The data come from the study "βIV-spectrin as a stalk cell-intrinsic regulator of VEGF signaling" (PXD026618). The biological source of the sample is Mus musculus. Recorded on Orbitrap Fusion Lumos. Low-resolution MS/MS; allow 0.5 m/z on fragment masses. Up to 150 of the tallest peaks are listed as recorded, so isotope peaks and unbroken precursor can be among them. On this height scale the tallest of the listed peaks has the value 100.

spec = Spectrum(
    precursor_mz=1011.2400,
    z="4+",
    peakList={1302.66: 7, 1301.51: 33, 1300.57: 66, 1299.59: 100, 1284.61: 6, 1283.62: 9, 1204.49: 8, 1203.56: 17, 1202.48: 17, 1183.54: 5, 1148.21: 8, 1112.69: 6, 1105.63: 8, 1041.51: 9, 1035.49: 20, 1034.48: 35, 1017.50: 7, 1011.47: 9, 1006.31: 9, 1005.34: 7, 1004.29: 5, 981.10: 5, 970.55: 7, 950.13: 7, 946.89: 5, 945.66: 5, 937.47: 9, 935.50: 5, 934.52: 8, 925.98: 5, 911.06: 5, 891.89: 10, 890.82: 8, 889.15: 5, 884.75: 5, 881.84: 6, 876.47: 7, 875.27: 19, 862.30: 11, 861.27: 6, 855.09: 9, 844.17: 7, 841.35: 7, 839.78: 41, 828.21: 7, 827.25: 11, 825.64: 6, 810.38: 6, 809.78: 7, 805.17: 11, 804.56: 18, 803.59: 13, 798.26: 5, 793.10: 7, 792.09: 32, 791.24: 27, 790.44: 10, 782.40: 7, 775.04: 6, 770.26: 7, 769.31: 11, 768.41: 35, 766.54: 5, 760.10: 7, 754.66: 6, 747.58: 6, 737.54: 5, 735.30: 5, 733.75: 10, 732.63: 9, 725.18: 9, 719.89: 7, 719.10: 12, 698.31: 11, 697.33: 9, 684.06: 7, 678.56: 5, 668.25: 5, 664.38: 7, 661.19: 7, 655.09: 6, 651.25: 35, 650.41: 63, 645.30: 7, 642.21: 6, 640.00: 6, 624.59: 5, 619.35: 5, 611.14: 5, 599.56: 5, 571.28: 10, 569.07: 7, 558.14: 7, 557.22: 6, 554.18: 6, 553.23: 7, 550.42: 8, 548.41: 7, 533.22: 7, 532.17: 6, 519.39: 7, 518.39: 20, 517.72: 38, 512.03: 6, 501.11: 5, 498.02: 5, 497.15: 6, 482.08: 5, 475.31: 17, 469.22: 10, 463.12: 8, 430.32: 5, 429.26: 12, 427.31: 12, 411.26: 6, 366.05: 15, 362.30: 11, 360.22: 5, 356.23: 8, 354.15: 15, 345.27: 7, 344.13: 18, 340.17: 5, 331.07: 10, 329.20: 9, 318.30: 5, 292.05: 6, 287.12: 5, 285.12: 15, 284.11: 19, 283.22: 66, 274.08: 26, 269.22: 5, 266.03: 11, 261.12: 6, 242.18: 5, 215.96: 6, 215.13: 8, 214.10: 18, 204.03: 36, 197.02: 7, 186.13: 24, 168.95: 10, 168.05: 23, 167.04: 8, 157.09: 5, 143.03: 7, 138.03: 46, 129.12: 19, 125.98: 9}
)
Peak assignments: -
Proposed peptide: no peptide assigned
Precursor neutral mass: 4040.931 Da